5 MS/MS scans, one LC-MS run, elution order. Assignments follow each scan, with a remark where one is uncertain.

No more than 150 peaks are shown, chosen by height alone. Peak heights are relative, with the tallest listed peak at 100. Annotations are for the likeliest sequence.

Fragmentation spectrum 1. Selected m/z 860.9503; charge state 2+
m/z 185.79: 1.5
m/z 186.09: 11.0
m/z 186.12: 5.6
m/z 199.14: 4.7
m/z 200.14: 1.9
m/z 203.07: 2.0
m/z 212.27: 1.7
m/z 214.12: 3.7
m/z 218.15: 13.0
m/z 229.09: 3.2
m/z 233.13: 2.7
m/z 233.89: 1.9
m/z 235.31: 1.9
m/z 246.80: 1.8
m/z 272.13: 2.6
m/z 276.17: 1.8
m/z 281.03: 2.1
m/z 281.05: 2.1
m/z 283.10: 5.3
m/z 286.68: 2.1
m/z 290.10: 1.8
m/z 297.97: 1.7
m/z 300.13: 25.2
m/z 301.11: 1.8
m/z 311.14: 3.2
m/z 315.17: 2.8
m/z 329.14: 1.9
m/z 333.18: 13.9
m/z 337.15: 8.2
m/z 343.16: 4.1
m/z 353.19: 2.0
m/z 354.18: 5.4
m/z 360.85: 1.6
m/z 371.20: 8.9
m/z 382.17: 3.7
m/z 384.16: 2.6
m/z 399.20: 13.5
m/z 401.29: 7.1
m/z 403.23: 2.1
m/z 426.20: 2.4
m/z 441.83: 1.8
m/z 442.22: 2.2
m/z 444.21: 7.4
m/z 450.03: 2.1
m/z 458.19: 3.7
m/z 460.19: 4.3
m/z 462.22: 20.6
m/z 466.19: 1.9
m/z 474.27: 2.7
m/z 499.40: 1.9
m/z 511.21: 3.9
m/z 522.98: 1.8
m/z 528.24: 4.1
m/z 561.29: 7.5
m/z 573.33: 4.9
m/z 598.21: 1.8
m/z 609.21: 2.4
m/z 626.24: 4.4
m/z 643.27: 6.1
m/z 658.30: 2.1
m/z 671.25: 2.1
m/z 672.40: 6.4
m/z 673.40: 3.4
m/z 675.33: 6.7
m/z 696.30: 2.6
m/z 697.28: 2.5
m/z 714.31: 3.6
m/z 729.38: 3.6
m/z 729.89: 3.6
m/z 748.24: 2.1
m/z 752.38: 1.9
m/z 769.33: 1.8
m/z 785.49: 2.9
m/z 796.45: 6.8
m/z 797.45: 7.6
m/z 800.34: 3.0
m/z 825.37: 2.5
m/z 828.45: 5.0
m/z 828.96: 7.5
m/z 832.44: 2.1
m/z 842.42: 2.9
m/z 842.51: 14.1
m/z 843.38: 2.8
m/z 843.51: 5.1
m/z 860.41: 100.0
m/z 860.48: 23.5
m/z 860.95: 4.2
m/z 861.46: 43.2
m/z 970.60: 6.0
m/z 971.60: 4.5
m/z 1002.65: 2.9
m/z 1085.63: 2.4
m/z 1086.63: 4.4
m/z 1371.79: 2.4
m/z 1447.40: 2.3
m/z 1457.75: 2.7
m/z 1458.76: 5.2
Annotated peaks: 842.51 is y8, 828.96 is precursor-CH4SO²⁺+i, 672.40 is y6, 970.60 is y9, 1458.76 is y14-CH4SO+i, 843.51 is y8+i, 828.45 is precursor-CH4SO²⁺, 573.33 is y5, 199.14 is b2, 971.60 is y9+i, 1086.63 is y10+i, 673.40 is y6+i, 785.49 is y7, 474.27 is y4, 1457.75 is y14-CH4SO, 1085.63 is y10, 403.23 is y3, 752.38 is y14-H2O²⁺
Suggested sequence: VVSDSM[Oxidation]DKGIVVAVER at M+1 - fairly high, 90%
Backbone bonds with an ion: 9 of 15

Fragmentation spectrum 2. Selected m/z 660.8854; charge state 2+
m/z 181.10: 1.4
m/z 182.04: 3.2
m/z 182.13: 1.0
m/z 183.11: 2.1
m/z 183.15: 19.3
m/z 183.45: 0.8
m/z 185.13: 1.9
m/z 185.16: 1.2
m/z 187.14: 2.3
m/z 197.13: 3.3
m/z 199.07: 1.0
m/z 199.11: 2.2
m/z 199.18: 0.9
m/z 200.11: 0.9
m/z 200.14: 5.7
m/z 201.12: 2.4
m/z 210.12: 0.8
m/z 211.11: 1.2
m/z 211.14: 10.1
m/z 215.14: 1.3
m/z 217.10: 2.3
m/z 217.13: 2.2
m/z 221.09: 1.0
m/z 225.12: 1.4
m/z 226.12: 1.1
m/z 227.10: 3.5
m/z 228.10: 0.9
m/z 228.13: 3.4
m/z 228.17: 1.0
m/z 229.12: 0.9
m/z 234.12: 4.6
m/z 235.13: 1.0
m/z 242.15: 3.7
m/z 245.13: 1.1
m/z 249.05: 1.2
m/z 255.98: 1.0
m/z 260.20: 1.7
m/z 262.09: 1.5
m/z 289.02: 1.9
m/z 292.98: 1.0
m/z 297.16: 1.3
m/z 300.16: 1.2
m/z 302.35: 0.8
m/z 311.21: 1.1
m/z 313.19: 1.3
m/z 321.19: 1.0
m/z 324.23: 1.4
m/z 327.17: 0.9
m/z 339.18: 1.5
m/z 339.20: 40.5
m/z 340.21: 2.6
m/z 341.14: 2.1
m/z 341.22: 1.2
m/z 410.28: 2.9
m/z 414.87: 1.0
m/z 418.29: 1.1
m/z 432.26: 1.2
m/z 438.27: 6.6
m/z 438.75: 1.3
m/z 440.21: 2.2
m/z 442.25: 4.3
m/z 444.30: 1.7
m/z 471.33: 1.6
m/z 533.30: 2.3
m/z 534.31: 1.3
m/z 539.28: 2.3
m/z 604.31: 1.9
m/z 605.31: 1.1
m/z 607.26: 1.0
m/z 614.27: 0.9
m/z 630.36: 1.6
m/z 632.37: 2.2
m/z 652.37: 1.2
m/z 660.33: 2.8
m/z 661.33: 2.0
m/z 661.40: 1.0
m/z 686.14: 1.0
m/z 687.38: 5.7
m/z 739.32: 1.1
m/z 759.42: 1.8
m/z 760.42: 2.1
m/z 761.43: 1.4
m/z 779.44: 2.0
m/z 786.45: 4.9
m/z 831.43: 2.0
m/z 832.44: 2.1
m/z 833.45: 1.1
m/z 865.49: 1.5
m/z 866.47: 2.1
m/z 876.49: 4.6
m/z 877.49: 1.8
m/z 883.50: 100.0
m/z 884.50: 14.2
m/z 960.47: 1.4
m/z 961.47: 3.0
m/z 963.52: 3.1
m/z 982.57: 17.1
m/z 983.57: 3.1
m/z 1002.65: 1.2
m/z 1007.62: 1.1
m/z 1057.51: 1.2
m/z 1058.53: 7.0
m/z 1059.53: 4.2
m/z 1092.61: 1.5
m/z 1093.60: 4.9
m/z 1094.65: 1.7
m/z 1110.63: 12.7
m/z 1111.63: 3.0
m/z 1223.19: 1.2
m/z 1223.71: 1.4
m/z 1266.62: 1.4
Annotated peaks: 883.50 is y9, 339.20 is b3, 183.15 is a2, 982.57 is y10, 884.50 is y9+i, 1110.63 is y11, 211.14 is b2, 438.27 is b4, 200.14 is internal QV-CO, 687.38 is y7, 1093.60 is y11-NH3, 786.45 is y8, 442.25 is y9²⁺, 242.15 is internal IQ, 228.13 is internal QV, 197.13 is internal VP, 983.57 is y10+i, 1111.63 is y11+i, 410.28 is a4, 340.21 is b3+i, 201.12 is internal EV-CO, 539.28 is internal PVGGEV, 440.21 is internal PVGGE, 866.47 is y9-NH3, 444.30 is y4, 630.36 is y6, 865.49 is y9-H2O, 1092.61 is y11-H2O, 1223.71 is y12, 652.37 is precursor-NH3²⁺, 341.22 is internal IQV, 211.11 is internal EV-H2O, 311.21 is a3, 321.19 is b3-H2O, 229.12 is internal EV
Suggested sequence: PIQVPVGGEVLGR - high, 99%
Backbone bonds with an ion: 8 of 12

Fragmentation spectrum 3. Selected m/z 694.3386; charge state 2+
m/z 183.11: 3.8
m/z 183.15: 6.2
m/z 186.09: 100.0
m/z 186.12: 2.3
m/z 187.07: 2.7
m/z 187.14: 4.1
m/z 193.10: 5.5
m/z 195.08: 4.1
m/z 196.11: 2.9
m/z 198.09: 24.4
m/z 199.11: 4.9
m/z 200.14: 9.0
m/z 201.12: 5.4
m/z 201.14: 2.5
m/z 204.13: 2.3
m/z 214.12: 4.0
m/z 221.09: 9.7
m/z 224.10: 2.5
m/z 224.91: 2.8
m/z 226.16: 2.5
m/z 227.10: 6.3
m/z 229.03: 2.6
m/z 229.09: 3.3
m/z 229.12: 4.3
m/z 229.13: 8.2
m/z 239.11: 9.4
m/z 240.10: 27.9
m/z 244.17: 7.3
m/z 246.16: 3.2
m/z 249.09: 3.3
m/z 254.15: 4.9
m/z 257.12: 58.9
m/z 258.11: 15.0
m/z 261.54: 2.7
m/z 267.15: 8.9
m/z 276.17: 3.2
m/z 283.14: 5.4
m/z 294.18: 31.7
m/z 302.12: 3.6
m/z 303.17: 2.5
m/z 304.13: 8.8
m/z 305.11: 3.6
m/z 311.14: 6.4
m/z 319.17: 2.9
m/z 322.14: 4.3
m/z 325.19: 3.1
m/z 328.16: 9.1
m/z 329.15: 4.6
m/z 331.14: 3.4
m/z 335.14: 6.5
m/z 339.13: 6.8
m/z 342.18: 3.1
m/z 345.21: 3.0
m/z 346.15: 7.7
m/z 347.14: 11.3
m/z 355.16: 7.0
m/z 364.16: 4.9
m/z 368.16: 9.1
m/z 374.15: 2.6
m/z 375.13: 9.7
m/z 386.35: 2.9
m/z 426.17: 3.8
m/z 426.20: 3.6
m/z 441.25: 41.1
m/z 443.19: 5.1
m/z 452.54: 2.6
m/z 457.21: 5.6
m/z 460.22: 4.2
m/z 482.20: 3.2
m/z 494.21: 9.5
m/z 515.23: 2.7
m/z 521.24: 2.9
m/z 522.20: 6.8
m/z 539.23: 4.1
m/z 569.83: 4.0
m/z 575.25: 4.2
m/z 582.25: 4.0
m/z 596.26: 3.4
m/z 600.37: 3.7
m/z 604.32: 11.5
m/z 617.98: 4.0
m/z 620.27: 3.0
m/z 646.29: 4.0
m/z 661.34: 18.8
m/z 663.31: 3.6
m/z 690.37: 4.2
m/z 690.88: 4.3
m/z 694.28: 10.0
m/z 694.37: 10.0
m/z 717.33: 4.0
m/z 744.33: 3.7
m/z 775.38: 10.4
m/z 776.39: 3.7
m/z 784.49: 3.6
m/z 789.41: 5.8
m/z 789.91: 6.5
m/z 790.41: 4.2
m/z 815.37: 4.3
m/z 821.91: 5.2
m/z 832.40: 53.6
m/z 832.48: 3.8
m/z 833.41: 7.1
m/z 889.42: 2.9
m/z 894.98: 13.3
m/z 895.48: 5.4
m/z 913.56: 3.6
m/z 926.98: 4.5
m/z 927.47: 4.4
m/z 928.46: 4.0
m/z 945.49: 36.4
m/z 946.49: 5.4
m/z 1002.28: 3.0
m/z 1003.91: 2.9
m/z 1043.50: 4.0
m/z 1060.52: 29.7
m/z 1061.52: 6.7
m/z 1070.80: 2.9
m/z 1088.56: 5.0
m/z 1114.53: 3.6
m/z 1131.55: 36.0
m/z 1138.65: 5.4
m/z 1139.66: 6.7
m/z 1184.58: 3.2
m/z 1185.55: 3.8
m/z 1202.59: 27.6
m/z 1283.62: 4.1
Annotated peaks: 186.09 is b2, 257.12 is b3, 832.40 is y7, 441.25 is y3, 945.49 is y8, 1131.55 is y10, 294.18 is y2, 1060.52 is y9, 240.10 is b3-NH3, 1202.59 is y11, 661.34 is y5, 258.11 is internal AAD, 604.32 is y4, 775.38 is y6, 221.09 is internal GY, 239.11 is b3-H2O, 328.16 is b4, 368.16 is internal GYF, 229.13 is a3, 833.41 is y7+i, 1061.52 is y9+i, 335.14 is internal NGY, 311.14 is b4-NH3, 193.10 is internal GY-CO, 201.12 is internal DL-CO, 946.49 is y8+i, 443.19 is b5, 329.15 is internal AAAD, 815.37 is y7-NH3, 229.12 is internal DL, 928.46 is y8-NH3, 1043.50 is y9-NH3, 214.12 is internal AAA, 426.17 is b5-NH3, 776.39 is y6+i, 1114.53 is y10-NH3, 229.09 is internal GNG, 1184.58 is y11-H2O, 482.20 is internal NGYF, 276.17 is y2-H2O, 342.18 is internal LGNG, 515.23 is internal GYFF, 187.07 is internal AD
Suggested sequence: NAAADLGNGYFFK - high, 99%
Backbone bonds with an ion: 10 of 12; Specificity: one end was not made by the enzyme

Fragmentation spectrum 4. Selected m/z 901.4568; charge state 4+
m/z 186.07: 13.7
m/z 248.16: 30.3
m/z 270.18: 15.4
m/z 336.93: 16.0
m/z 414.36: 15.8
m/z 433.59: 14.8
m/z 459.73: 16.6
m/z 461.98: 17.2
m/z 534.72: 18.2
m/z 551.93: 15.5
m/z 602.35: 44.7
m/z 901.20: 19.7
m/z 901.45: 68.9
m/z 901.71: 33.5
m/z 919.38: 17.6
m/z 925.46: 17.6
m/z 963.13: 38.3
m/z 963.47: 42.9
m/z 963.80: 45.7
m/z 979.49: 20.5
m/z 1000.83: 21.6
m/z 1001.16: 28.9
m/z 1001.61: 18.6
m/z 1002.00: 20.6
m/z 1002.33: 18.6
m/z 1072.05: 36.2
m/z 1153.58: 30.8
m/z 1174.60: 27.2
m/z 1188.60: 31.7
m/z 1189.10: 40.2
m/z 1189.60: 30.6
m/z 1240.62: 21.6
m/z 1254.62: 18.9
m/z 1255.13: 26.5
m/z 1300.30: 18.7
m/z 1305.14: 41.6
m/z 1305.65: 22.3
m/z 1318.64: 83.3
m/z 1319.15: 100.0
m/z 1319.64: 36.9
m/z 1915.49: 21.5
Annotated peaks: 1319.15 is b22²⁺+i, 1318.64 is b22²⁺, 901.45 is precursor⁴⁺+i, 963.80 is b24³⁺+2i, 602.35 is y6, 963.47 is b24³⁺+i, 1189.10 is b20²⁺+i, 963.13 is b24³⁺, 1319.64 is b22²⁺+2i, 901.71 is precursor⁴⁺+2i, 1188.60 is b20²⁺, 1189.60 is b20²⁺+2i, 248.16 is y2, 1001.16 is b25³⁺+i, 1000.83 is b25³⁺, 979.49 is b16²⁺, 901.20 is precursor⁴⁺, 270.18 is b3
Suggested sequence: VVAPLREWEFTSREQEIAYAMEHNIPVSATK at M+1 - low, 50%; else VVAPLREWEFTSREQEIAYAMEHN[Deamidated]IPVSATK - very low, 10%
Either deamidation, or the instrument picked a heavier isotope.

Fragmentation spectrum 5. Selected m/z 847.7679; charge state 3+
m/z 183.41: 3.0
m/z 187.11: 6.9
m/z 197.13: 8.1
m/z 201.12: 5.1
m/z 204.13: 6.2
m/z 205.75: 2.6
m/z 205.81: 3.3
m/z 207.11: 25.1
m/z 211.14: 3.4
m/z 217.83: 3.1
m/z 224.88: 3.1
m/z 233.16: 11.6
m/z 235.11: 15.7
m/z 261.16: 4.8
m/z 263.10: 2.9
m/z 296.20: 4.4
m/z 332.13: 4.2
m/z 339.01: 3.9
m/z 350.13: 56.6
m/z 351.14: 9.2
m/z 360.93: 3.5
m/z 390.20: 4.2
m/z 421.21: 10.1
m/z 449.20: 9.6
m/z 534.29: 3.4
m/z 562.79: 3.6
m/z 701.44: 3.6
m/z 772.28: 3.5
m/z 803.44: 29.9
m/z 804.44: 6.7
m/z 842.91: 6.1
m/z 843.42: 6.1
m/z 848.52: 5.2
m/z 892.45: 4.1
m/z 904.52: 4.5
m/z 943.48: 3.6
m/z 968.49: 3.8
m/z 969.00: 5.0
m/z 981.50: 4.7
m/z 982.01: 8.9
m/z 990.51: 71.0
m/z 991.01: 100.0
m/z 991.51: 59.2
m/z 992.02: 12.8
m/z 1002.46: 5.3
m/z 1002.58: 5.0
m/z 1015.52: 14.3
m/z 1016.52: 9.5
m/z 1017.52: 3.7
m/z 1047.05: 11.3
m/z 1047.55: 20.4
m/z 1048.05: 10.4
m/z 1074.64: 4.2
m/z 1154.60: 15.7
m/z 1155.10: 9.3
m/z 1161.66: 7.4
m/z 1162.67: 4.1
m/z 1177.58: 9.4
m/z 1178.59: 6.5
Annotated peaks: 991.01 is y20²⁺+i, 990.51 is y20²⁺, 991.51 is y20²⁺+2i, 350.13 is b3, 803.44 is y8, 207.11 is a2, 1047.55 is y21²⁺+i, 235.11 is b2, 992.02 is y20²⁺+3i, 233.16 is internal FI-CO, 1047.05 is y21²⁺, 1048.05 is y21²⁺+2i, 421.21 is a4, 449.20 is b4, 351.14 is b3+i, 982.01 is y20-H2O²⁺+i, 197.13 is internal PV, 187.11 is internal SV, 804.44 is y8+i, 842.91 is y17²⁺, 843.42 is y17²⁺+i, 201.12 is internal VT, 261.16 is internal FI, 981.50 is y20-H2O²⁺, 296.20 is internal PVV, 332.13 is b3-H2O, 892.45 is y18²⁺, 211.14 is internal LP, 263.10 is internal FD
Suggested sequence: SFDVLPVVTGFIASAPDGSVTNLGR + a sodium ion in place of a proton (+21.982 Da) (site open) - low, 40%

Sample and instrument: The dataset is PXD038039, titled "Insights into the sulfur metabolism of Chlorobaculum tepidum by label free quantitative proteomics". Sample source (organism): Chlorobaculum tepidum TLS. Lysis in S-TRAP buffer, TCEP/IAA, S-TRAP digestion, C18 desalting; nanoLC (C18, 45 min gradient for globules, 180 min for cells) on Orbitrap Fusion Lumos, DDA, HCD. Recorded for this sample: material: whole cell lysate; time: 40 hours post incubation. Protein cleavage by trypsin. MS2 fragmentation method: HCD.